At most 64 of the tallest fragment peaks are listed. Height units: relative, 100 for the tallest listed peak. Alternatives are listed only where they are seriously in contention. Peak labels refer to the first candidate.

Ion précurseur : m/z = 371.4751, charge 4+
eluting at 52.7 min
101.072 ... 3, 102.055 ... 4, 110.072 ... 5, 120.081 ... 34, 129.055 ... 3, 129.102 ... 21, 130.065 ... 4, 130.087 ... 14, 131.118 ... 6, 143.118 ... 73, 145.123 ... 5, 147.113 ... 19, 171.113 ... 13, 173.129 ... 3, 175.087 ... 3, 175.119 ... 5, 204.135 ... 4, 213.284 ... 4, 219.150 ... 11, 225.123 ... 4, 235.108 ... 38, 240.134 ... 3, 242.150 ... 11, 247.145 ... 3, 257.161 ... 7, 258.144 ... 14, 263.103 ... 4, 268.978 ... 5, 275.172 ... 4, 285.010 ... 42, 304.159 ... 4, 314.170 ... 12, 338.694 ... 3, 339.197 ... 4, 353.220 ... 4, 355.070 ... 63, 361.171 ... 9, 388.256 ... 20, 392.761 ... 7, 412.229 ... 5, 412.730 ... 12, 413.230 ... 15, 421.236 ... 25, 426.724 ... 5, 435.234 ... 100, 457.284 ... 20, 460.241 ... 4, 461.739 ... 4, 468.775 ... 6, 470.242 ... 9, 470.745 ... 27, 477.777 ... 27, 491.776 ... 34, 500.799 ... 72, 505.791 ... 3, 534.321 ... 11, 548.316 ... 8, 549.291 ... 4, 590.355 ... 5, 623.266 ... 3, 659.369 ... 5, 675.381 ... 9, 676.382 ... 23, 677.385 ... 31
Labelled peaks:
mz,ion
435.234,b7++
491.776,b8++
129.102,y1-H2O+
388.256,y3+
147.113,y1+
130.087,y1-NH3+
258.144,y2-NH3+
314.170,b5++
548.316,b9++
257.161,y2-H2O+
426.724,b7-NH3++
102.055,E immonium
275.172,y2+
101.072,Q immonium
Rank 1: RANERLELLLQK (confidence 99%)
PTMs: none
Molecular formula: C64H115N21O19
Theoretical neutral mass: 1481.8678 Da
Precursor mass error: +2.3 ppm
Intensity explained: 28%
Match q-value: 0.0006
Observed mass: 1481.871 Da

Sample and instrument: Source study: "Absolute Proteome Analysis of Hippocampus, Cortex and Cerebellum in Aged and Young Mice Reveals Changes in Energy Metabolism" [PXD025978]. The sample was taken from Mus musculus. Experimental condition: strain: C57BL/10J; extract: SDS lysate, MED FASP LysC and trypsin digest. Digestion: trypsin. Instrument: Q Exactive HF (fragmentation by HCD).